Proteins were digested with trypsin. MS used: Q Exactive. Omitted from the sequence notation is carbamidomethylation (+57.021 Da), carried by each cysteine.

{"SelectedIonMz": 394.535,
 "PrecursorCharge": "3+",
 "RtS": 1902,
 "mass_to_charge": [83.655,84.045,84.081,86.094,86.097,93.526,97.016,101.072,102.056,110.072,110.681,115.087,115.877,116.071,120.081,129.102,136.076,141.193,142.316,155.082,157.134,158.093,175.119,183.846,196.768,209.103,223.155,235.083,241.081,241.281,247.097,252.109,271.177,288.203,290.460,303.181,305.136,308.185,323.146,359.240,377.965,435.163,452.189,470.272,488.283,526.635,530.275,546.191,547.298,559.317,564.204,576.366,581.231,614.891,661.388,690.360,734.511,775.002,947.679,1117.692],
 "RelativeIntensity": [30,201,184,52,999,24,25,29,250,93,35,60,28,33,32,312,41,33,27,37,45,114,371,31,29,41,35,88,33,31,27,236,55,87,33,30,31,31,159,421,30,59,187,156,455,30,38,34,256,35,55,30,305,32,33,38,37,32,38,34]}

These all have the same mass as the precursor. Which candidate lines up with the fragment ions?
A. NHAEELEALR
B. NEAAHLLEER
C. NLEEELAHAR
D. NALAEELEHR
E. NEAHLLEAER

A, which is NHAEELEALR. Count of matched b and y ions: 8 for A, 1 for B, 1 for C, 1 for D and 2 for E.

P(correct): 0.99
Peak annotations:
ion	m/z
immonium L/I	86.097
y4	488.283
y3	359.240
y1	175.119
b5	581.231
immonium E	102.056
b2	252.109
immonium E-H2O	84.045
b4	452.189
b3	323.146
y4-H2O	470.272
y1-NH3	158.093
immonium H	110.072
b2-NH3	235.083
y2	288.203
b4-NH3	435.163
y2-NH3	271.177
b5-NH3	564.204
int(HA)	209.103
b3-H2O	305.136